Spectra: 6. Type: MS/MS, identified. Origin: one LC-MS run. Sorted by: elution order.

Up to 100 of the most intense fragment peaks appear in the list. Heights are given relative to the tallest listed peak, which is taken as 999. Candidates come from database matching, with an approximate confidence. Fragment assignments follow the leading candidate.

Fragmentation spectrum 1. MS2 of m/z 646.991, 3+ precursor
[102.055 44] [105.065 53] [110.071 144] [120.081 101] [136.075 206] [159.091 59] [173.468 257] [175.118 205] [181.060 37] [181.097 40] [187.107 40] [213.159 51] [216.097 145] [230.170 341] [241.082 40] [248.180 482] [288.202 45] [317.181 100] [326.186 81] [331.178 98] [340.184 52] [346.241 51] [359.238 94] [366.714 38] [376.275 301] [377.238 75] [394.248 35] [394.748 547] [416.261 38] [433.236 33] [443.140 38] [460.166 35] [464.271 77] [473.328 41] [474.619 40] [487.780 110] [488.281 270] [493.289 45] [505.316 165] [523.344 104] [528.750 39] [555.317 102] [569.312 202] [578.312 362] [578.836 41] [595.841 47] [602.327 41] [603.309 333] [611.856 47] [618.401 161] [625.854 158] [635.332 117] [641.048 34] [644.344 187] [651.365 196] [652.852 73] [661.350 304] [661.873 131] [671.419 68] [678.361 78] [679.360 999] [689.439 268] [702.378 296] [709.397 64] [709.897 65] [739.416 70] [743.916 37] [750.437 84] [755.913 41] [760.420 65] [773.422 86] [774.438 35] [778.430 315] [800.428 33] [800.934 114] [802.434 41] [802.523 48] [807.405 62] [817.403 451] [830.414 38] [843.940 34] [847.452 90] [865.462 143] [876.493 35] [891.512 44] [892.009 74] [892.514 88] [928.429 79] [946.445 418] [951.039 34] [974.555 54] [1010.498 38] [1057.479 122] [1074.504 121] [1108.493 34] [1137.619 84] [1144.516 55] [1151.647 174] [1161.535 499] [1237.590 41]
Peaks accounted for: 102.055 Imm-E | 120.081 Imm-F | 175.118 y1 | 187.107 int VS | 216.097 int NT | 230.170 whole tag | 288.202 y2 | 359.238 y3 | 377.238 b1 | 460.166 int SQED | 464.271 b2 | 488.281 y4 | 528.750 y9-H2O 2+ | 578.312 b3 | 603.309 y5 | 651.365 a4 | 661.350 b4-H2O | 679.360 b4 | 702.378 y6 | 750.437 a5 | 760.420 b5-H2O | 778.430 b5 | 817.403 y7 | 847.452 b6-H2O | 865.462 b6 | 928.429 y8-H2O | 946.445 y8 | 1057.479 y9-NH3 | 1074.504 y9 | 1144.516 y10-NH3 | 1161.535 y10 | 1237.590 b9
First choice: (+229.16)-FSNTVSQEDVDEALR 0.99
Theoretical neutral mass: 1937.9533 Da
Backbone bonds with an ion: 14 of 14

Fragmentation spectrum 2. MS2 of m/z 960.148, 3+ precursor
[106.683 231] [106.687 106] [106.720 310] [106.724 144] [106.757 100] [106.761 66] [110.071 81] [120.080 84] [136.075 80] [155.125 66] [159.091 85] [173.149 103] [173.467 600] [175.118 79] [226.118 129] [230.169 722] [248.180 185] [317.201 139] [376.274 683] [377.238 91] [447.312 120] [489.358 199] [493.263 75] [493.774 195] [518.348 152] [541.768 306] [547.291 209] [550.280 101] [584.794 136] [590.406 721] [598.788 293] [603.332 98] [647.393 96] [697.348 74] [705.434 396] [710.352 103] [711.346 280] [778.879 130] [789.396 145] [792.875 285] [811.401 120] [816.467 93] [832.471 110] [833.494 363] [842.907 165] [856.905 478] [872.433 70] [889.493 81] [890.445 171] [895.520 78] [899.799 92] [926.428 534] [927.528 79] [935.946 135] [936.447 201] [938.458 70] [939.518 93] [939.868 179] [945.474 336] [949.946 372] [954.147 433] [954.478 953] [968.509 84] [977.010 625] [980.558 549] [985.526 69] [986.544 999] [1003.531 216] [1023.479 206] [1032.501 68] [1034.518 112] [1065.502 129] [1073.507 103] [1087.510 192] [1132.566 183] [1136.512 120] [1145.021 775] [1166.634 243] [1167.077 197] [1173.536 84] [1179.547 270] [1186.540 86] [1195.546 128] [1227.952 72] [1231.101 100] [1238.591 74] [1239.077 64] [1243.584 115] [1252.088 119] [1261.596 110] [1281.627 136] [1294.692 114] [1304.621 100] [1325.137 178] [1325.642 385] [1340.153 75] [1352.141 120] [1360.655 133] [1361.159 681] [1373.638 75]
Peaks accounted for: 120.080 Imm-F | 136.075 Imm-Y | 159.091 Imm-W | 226.118 int PQ | 230.169 whole tag | 317.201 b1 | 376.274 y1 | 489.358 y2 | 541.768 b7 2+ | 547.291 b3 | 590.406 y3 | 598.788 b8 2+ | 705.434 y4 | 710.352 b4 | 711.346 b10 2+ | 792.875 b11 2+ | 811.401 b5 | 816.467 y5-NH3 | 833.494 y5 | 856.905 b12 2+ | 890.445 y12-NH3 2+ | 926.428 b6 | 949.946 b13 2+ | 954.147 parent-H2O 3+ | 954.478 parent-NH3 3+ | 977.010 y13 2+ | 980.558 y6 | 1023.479 b14 2+ | 1034.518 y14 2+ | 1065.502 b7-NH3 | 1087.510 b15 2+ | 1136.512 b16-NH3 2+ | 1145.021 b16 2+ | 1166.634 y7 | 1179.547 b8-NH3 | 1186.540 b17-H2O 2+ | 1195.546 b17 2+ | 1231.101 y17 2+ | 1243.584 b18-NH3 2+ | 1252.088 b18 2+ | 1281.627 y18 2+ | 1294.692 y8
First choice: (+229.16)-STEYTDRNPQYQWFQDTLK(+229.16) 0.99
Theoretical neutral mass: 2877.4339 Da
Backbone bonds with an ion: 17 of 18

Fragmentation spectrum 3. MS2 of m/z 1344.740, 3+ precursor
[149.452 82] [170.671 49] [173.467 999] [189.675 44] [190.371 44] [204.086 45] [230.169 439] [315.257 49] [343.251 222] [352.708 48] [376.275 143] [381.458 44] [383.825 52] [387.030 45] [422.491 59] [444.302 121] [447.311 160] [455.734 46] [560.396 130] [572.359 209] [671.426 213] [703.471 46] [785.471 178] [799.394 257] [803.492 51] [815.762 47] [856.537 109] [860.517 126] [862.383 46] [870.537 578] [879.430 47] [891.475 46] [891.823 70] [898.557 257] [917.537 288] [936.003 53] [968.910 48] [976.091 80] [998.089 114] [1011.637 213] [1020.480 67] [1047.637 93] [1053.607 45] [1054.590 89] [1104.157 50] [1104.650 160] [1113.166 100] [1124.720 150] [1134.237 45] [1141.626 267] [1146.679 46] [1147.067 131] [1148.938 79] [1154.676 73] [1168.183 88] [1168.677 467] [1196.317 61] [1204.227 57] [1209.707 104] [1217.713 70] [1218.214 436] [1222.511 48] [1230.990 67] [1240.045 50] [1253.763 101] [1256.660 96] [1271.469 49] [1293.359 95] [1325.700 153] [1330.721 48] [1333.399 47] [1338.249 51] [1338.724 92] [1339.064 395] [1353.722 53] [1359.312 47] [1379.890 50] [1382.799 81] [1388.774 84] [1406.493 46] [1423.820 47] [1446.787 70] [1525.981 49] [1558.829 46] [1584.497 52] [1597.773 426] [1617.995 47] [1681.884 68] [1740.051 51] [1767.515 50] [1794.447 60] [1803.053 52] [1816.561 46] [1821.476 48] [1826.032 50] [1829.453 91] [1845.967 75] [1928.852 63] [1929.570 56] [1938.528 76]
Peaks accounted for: 230.169 whole tag | 315.257 a1 | 343.251 b1 | 376.275 y1 | 444.302 b2 | 447.311 y2 | 560.396 y3 | 572.359 b3 | 671.426 b4 | 785.471 b5 | 799.394 y13 2+ | 803.492 y5 | 860.517 y6 | 870.537 b11 2+ | 898.557 b6 | 917.537 y7 | 998.089 b14 2+ | 1011.637 b7 | 1047.637 b15 2+ | 1054.590 y8 | 1104.650 b16 2+ | 1124.720 b8 | 1141.626 y9 | 1147.067 y20 2+ | 1168.677 b17 2+ | 1209.707 b18-NH3 2+ | 1218.214 b18 2+ | 1253.763 b9 | 1256.660 y10 | 1325.700 y21 2+ | 1338.724 parent-H2O 3+ | 1339.064 parent-NH3 3+ | 1382.799 b10 | 1388.774 b21 2+ | 1558.829 y25-H2O 2+ | 1597.773 y13 | 1740.051 b11
First choice: (+229.16)-ITQVNLLLEEK(+229.16)PGTVNQVPEDDSHGGGWIAK(+229.16) 0.99
Theoretical neutral mass: 4031.1936 Da
Backbone bonds with an ion: 25 of 30

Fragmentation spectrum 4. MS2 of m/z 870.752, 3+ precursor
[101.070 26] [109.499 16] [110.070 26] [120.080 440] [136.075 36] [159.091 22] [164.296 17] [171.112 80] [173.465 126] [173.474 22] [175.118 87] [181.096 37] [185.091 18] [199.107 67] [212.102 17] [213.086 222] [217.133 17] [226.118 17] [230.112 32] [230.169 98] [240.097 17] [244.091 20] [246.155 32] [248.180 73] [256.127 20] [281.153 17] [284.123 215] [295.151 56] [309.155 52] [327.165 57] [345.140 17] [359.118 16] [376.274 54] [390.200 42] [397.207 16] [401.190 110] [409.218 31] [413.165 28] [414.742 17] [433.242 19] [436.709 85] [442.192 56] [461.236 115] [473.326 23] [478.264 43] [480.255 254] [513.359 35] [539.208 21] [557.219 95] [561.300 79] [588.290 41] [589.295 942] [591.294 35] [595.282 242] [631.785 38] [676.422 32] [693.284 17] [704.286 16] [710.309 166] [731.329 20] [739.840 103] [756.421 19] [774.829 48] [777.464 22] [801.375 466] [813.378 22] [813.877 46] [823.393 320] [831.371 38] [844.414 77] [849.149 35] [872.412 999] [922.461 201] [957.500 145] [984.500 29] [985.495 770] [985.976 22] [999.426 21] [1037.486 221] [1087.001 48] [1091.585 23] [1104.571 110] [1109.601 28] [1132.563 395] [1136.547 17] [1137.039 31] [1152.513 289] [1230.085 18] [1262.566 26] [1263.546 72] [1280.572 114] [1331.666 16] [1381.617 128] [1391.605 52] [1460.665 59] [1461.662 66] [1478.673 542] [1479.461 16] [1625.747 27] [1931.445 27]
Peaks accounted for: 101.070 Imm-Q | 120.080 Imm-F | 136.075 Imm-Y | 171.112 int PT-CO | 175.118 y1 | 181.096 int PT-H2O | 185.091 int PD-CO | 199.107 int PT | 212.102 int TQ-H2O | 213.086 int PD | 226.118 int QP | 230.112 int TQ | 230.169 whole tag | 244.091 int QD | 246.155 y2 | 284.123 int PDA | 309.155 int PTQ-H2O | 327.165 int PTQ | 345.140 int TQD | 359.118 int QDD | 390.200 b1 | 397.207 int PDAL | 409.218 y3 | 433.242 a2 | 442.192 int PTQD | 461.236 b2 | 480.255 y4 | 557.219 int PTQDD | 561.300 a3 | 589.295 b3 | 595.282 y5 | 631.785 y11-H2O 2+ | 693.284 y6-NH3 | 710.309 y6 | 731.329 y13-NH3 2+ | 739.840 y13 2+ | 801.375 b5 | 813.378 y14 2+ | 823.393 y7 | 844.414 a6 | 872.412 b6 | 922.461 y8 | 957.500 a7 | 985.495 b7 | 1037.486 y9 | 1104.571 a8 | 1132.563 b8 | 1152.513 y10 | 1262.566 y11-H2O | 1263.546 y11-NH3 | 1280.572 y11 | 1381.617 y12 | 1460.665 y13-H2O | 1461.662 y13-H2O iso1 | 1478.673 y13 | 1625.747 y14
First choice: (+229.16)-C(+57.02)AQPDALFPTQDDVLDDAYAR 0.99
Theoretical neutral mass: 2609.2271 Da
Backbone bonds with an ion: 19 of 20

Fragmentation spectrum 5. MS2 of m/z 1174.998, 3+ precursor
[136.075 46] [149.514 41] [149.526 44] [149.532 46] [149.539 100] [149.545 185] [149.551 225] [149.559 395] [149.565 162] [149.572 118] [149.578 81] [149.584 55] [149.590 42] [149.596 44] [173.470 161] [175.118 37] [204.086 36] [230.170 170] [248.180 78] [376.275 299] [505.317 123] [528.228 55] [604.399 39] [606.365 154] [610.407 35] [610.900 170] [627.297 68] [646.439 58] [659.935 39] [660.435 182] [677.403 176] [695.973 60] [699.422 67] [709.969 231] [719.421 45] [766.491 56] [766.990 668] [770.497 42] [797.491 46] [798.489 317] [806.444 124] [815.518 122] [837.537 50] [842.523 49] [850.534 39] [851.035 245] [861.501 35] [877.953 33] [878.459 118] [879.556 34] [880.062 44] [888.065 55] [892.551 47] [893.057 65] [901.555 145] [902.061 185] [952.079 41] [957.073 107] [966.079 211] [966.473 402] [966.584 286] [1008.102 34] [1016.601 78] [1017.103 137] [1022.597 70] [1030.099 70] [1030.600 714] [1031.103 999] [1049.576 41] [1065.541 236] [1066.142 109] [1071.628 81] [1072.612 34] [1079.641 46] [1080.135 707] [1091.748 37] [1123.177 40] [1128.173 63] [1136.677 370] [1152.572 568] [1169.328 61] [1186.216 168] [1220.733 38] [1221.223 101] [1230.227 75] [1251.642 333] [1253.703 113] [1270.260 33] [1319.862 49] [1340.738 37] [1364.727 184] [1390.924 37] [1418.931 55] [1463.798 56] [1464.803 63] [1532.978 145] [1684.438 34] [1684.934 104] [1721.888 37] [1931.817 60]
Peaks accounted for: 230.170 whole tag | 376.275 y1 | 505.317 y2 | 528.228 int PATEE | 606.365 y3 | 610.900 b4 2+ | 627.297 int PATEEV | 660.435 b5 2+ | 677.403 y4 | 709.969 b6 2+ | 766.990 b7 2+ | 806.444 y5 | 815.518 b8 2+ | 842.523 b9-NH3 2+ | 851.035 b9 2+ | 892.551 b10-H2O 2+ | 893.057 b10-H2O 2+ iso1 | 901.555 b10 2+ | 902.061 b10 2+ iso1 | 957.073 b11-H2O 2+ | 966.079 b11 2+ | 966.473 y6 | 966.584 b11 2+ iso1 | 1030.600 b12 2+ | 1031.103 b12 2+ iso1 | 1065.541 y7 | 1071.628 b13-NH3 2+ | 1080.135 b13 2+ | 1091.748 b3 | 1128.173 b14-NH3 2+ | 1136.677 b14 2+ | 1152.572 y8 | 1169.328 parent-NH3 3+ | 1186.216 b15 2+ | 1220.733 b16-H2O 2+ | 1221.223 b16-NH3 2+ | 1251.642 y9 | 1270.260 b17-H2O 2+ | 1319.862 b5 | 1364.727 y10 | 1418.931 b6 | 1463.798 y11 | 1464.803 y11 iso1 | 1532.978 b7 | 1721.888 y13
First choice: (+229.16)-K(+229.16)K(+229.16)FEVVNPATEEVIVSVC(+57.02)EATEK(+229.16) 0.99
Theoretical neutral mass: 3521.9826 Da
Backbone bonds with an ion: 20 of 22

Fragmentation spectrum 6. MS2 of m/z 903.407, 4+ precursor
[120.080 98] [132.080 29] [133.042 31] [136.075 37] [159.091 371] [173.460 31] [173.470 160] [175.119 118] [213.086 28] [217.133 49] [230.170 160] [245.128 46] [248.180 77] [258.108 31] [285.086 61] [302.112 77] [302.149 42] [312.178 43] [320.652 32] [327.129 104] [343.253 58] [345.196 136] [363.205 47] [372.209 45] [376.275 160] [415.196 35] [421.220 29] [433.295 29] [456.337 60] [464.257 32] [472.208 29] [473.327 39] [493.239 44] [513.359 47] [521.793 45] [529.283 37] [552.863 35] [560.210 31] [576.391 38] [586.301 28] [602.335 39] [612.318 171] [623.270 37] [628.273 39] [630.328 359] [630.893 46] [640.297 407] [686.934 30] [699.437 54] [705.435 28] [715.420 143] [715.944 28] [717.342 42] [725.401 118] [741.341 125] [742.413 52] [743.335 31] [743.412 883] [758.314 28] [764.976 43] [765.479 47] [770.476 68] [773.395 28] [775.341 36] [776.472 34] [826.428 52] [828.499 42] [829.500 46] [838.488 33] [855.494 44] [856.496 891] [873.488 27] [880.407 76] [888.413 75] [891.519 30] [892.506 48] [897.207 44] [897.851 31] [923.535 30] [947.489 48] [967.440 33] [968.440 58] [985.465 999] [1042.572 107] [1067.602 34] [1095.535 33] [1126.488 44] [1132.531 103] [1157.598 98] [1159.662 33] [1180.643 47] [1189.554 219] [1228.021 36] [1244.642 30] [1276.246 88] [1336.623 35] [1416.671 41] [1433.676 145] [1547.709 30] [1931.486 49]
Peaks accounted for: 120.080 Imm-F | 133.042 Imm-C(cam) | 159.091 Imm-W | 175.119 y1 | 213.086 int PD | 217.133 int PF-CO | 230.170 whole tag | 245.128 int PF | 302.112 int WD | 302.149 int PFG | 312.178 y2 | 320.652 y5 2+ | 327.129 int PDN | 345.196 b1 | 415.196 int IWD | 472.208 y3 | 493.239 y8 2+ | 529.283 b3 | 602.335 a4 | 612.318 b4-H2O | 623.270 y5-NH3 | 628.273 int PDNPFG | 630.328 b4 | 640.297 y5 | 715.420 a5 | 717.342 y12 2+ | 725.401 b5-H2O | 741.341 y6 | 743.412 b5 | 828.499 a6 | 838.488 b6-H2O | 856.496 b6 | 880.407 y15 2+ | 888.413 y7 | 967.440 y17 2+ | 968.440 y8-NH3 | 985.465 y8 | 1042.572 b7 | 1126.488 y20 2+ | 1132.531 y9 | 1157.598 b8 | 1189.554 y10 | 1244.642 b9 | 1336.623 y11 | 1416.671 b11 | 1433.676 y12 | 1547.709 y13
First choice: (+229.16)-DPSTLIWDSDGC(+57.02)TSSPDNPFGFPFTPAC(+57.02)HR 0.99
Theoretical neutral mass: 3609.6132 Da
Backbone bonds with an ion: 24 of 29

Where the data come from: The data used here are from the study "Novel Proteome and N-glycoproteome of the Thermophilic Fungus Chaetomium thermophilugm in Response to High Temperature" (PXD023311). Sample origin: Thermochaetoides thermophila. The sample: strain: CGMCC 3.17990; material: mycelium; medium: CCM medium; time: 3 days growth; temperature: 30, 50 and 55 °C mixed in one TMT set; fraction: 4. Digestion: trypsin. Fragmentation by HCD; spectra measured on Q Exactive Plus.